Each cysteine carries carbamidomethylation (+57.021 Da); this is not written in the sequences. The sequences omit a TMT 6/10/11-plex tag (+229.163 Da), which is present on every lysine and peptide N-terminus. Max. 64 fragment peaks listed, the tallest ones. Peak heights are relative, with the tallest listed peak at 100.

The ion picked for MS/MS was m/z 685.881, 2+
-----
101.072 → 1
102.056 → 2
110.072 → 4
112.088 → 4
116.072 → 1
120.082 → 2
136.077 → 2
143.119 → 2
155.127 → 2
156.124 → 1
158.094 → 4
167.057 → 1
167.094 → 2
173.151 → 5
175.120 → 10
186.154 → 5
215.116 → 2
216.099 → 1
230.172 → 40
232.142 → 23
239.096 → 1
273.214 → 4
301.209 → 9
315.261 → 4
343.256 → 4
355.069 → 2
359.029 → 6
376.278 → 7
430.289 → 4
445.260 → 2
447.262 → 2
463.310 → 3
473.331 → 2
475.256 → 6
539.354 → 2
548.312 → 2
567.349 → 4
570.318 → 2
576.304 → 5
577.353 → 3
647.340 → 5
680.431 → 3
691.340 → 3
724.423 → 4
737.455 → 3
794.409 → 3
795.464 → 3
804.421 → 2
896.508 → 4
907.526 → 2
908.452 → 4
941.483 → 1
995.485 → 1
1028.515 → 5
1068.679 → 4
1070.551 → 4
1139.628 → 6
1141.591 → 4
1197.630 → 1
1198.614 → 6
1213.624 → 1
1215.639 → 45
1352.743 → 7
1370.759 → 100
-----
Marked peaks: 175.120: y1, 232.142: y2, 691.340: y7, 804.421: y8, 941.483: y9, 1028.515: y10, 343.256: b1, 430.289: b2, 567.349: b3, 680.431: b4, 737.455: b5, 1139.628: b9, 570.318: b9(2+), 158.094: y1-NH3, 215.116: y2-NH3, 907.526: b7-H2O, 315.261: a1, 539.354: a3, 1370.759: p, 110.072: imm(H), 112.088: imm(R-NH3), 230.172: cleaved tag
Best match: LSHLGSTVDGR
Estimated probability: 99%
Next best: none
PTMs: only the fixed ones
Chemical formula: C55[13C]4H100N17[15N]O19
Monoisotopic mass: 1369.7517 Da
Bonds covered: 7 of 10
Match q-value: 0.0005
Residues whose order the peaks leave open: S6-D9

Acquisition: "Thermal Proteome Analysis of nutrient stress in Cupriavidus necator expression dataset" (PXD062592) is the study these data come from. Sample organism: Cupriavidus necator H16. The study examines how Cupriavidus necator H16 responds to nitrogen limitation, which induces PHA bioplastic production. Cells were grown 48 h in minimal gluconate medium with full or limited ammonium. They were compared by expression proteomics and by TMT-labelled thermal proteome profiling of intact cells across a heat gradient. Cells lysed in urea or heated over a 30–100 °C gradient then lysed; tryptic digestion, TMT-10plex labelling for thermal profiling; nano-LC C18, 300 min gradient; Q Exactive positive mode, top-12 DDA HCD; MaxQuant search. The digesting enzyme was trypsin. Instrument for these spectra: Q Exactive. Note that fragments of known charge are reported as if singly charged.